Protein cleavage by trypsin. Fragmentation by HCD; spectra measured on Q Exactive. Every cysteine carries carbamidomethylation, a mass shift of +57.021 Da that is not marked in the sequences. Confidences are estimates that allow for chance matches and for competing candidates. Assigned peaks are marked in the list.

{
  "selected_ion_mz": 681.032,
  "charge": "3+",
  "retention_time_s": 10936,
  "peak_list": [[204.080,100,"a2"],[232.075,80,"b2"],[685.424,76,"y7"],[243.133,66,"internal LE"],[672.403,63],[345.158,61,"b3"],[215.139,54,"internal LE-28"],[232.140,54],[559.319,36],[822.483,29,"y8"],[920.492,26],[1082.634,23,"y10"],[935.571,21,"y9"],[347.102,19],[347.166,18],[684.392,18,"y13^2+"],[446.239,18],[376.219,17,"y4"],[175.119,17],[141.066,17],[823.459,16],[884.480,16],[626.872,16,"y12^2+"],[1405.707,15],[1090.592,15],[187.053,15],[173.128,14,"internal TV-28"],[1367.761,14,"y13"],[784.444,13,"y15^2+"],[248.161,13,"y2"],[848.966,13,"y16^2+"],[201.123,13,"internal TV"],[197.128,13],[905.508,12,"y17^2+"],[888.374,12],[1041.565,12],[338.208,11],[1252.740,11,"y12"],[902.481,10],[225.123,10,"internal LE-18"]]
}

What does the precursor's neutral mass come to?
That works out to 2040.074 Da: (m/z − 1.00728) × 3.

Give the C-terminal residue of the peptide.
Lysine, K.

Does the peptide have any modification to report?
No modification to report.

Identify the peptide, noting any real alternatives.
CALETVDGLFLHPLVGATK, probability 0.99

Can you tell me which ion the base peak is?
The signal at m/z 204.080 corresponds to a2, namely the first 2 residues (CA), charge 1+, minus CO.

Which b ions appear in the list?
b2 and b3.

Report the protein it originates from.
Sulfate adenylyltransferase (sat, A0A1U7J7R1, Phormidium tenue), residues 213 to 231.